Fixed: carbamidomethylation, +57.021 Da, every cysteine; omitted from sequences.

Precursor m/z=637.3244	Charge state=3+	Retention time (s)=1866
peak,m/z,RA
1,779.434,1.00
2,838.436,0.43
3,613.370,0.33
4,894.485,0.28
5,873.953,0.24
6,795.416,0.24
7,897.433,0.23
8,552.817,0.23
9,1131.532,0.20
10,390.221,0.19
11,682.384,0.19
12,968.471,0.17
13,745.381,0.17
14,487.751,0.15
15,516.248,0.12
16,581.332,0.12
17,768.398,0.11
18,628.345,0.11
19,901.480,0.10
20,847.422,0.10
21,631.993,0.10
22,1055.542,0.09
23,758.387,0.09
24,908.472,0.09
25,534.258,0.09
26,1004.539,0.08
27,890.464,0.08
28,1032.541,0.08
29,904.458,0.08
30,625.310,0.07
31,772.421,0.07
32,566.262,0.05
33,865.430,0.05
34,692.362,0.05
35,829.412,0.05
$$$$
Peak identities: {"y7^2": 390.221, "int. PTSFT": 534.258, "b9^2": 566.262, "y5": 581.332, "y6": 682.384, "y7": 779.434, "y14^2": 838.436, "y15-17^2": 865.430, "y15^2": 873.953, "y8-18": 890.464, "y8": 908.472, "y9": 1055.542, "b9": 1131.532}
Peptide: YAGKKFCFEPTSFTVK
ID confidence: 90%
Modified residues: only the fixed ones
Calculated mass: 1908.9444 Da
Intensity explained: 48%
Source protein: Oxygen-evolving enhancer protein 1-1, chloroplastic (PSBO1, P23321)
Species: Arabidopsis thaliana
Precursor neutral mass: 1908.951 Da

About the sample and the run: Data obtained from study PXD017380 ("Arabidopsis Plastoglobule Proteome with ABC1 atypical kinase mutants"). This sample is of Arabidopsis thaliana origin. Protein digestion was performed with trypsin. MS used: Q Exactive.